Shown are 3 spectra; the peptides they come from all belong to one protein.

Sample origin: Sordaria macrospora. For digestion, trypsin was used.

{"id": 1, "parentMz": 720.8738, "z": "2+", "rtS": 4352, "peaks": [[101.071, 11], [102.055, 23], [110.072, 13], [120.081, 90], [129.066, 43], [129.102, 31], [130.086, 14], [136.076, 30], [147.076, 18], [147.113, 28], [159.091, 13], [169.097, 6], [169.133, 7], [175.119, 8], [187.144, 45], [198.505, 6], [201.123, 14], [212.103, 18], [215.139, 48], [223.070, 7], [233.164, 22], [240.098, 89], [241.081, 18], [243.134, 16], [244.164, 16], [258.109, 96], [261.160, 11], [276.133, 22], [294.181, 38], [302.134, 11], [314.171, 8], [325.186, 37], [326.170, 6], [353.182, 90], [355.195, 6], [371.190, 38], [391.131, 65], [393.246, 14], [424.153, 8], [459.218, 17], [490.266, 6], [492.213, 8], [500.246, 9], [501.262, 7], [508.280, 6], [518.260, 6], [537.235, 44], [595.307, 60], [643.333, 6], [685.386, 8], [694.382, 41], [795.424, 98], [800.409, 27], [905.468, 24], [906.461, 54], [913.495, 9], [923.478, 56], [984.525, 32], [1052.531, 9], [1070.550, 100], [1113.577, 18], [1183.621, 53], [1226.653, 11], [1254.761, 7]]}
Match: EQLFQTVSDVFK
How sure: 0.99
Fragment matches:
101.071 imm. Q
102.055 a(1)
120.081 imm. F
129.102 y(1)-H2O
130.086 y(1)-NH3
147.113 y(1)
201.123 internal TV
233.164 internal LF-CO
240.098 b(2)-H2O
241.081 b(2)-NH3
258.109 b(2)
261.160 internal LF
276.133 internal FQ
294.181 y(2)
302.134 internal VSD
353.182 b(3)-H2O
371.190 b(3)
393.246 y(3)
490.266 y(4)-H2O
500.246 b(4)-H2O
508.280 y(4)
518.260 b(4)
595.307 y(5)
694.382 y(6)
795.424 y(7)
905.468 y(8)-H2O
906.461 y(8)-NH3
923.478 y(8)
1052.531 y(9)-H2O
1070.550 y(9)
1183.621 y(10)
Probable co-eluting peptide: TLLEAIDAIEQPK (2+, m/z 720.90): b(2) 215.139, y(2) 244.164, y(6) 685.386, y(7) 800.409, y(8) 913.495, y(10) 1113.577, y(11) 1226.653

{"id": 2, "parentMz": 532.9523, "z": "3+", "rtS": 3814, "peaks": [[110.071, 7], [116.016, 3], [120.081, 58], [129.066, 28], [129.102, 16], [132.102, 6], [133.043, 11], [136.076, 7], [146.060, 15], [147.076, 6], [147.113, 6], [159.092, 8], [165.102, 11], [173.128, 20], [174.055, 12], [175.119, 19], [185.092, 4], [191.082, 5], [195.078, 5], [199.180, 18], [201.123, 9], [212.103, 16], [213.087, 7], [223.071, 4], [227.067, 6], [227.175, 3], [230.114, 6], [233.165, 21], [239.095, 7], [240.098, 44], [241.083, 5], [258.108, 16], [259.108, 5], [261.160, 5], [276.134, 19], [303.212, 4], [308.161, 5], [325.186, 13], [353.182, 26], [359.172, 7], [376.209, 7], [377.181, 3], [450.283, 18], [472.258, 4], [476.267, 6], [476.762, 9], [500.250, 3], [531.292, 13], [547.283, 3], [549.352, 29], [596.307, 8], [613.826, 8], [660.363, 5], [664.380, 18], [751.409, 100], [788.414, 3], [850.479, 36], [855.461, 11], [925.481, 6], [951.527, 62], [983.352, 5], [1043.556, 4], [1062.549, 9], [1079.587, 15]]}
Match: EQLFQTVSDVFKR
How sure: 0.99
Fragment matches:
120.081 imm. F
173.128 internal TV-CO
175.119 y(1)
201.123 internal TV
230.114 a(2)
233.165 internal LF-CO
240.098 b(2)-H2O
241.083 b(2)-NH3
258.108 b(2)
261.160 internal LF
276.134 internal FQ
303.212 y(2)
353.182 b(3)-H2O
359.172 internal FQT-H2O
376.209 y(6)^2
377.181 internal FQT
450.283 y(3)
476.267 y(8)^2
500.250 b(4)-H2O
531.292 y(9)-H2O^2
549.352 y(4)
613.826 y(10)^2
664.380 y(5)
751.409 y(6)
850.479 y(7)
951.527 y(8)
1062.549 y(9)-NH3
1079.587 y(9)

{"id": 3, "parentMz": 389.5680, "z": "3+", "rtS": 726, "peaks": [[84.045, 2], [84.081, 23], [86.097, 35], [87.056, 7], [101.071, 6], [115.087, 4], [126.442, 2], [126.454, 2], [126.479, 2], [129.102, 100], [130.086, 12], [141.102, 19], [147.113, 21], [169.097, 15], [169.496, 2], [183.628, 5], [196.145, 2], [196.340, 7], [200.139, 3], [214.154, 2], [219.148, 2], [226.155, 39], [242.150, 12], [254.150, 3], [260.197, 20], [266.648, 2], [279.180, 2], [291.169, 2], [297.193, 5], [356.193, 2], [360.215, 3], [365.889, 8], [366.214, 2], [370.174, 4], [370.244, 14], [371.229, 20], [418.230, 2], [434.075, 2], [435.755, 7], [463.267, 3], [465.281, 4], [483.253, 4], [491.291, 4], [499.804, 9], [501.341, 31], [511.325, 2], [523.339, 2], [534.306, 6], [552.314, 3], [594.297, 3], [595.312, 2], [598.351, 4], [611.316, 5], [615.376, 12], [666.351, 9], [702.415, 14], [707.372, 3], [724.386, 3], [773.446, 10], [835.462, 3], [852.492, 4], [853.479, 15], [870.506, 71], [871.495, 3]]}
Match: APKPASNLQIK
How sure: 0.99
Fragment matches:
84.045 imm. Q-NH3
84.081 imm. K-NH3
86.097 imm. L/I
87.056 imm. N
101.071 imm. Q
129.102 y(1)-H2O
130.086 y(1)-NH3
141.102 a(2)
147.113 y(1)
169.097 b(2)
214.154 internal LQ-CO
226.155 internal PK
242.150 internal LQ
260.197 y(2)
279.180 b(3)-H2O
297.193 b(3)
356.193 internal NLQ
365.889 y(10)^3
370.174 internal PASN
370.244 y(3)-H2O
371.229 y(3)-NH3
435.755 y(8)^2
465.281 b(5)
483.253 internal PASNL
491.291 y(9)-NH3^2
499.804 y(9)^2
501.341 y(4)
534.306 b(6)-H2O
552.314 b(6)
598.351 y(5)-NH3
611.316 internal PASNLQ
615.376 y(5)
666.351 b(7)
702.415 y(6)
773.446 y(7)
852.492 y(8)-H2O
853.479 y(8)-NH3
870.506 y(8)

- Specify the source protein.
  Histidine--tRNA ligase, mitochondrial (SMACR_05873, A0A8S8ZJA7).

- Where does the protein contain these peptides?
  APKPASNLQIK (70-80), EQLFQTVSDVFK (97-108), EQLFQTVSDVFKR (97-109).

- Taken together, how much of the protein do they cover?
  The sequence coverage is 24 of 538 residues, equal to 4%.